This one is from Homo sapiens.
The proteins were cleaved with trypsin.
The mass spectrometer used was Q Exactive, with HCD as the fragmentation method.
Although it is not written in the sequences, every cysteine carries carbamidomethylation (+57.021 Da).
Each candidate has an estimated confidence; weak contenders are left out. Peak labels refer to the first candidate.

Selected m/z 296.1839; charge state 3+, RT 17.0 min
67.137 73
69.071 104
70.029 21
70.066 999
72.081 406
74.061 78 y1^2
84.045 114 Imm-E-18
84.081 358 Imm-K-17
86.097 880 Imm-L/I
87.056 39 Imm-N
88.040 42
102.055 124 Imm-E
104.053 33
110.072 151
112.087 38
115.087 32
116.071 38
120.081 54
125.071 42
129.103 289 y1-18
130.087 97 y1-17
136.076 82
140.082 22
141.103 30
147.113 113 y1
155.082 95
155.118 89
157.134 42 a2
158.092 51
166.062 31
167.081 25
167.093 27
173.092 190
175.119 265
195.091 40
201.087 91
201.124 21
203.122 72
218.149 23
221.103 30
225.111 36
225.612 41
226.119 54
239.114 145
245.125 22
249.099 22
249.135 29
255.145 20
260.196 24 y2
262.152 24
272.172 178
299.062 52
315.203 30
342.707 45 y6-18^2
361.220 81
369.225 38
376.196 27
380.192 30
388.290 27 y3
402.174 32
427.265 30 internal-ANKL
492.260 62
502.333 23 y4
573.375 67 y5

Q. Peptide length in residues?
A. Length: 8 residues.

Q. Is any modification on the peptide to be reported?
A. Modifications to report: none.

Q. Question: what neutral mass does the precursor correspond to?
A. Applying (m/z − 1.00728) × 3 yields 885.530 Da.

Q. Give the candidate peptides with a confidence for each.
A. IAEANKLK
Posterior probability: 98%

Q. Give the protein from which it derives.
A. Erlin-2 (ERLIN2, O94905), residues 268 to 275.

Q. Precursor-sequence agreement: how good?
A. The calculated value is m/z 296.1834, and the resulting error is +1.7 ppm.

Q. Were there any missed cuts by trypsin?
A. The enzyme failed to cut after K6, giving a count of 1.

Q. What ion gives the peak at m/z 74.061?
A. The ion y1^2 gives the peak at m/z 74.061; it corresponds to the last residue (K), charge 2+.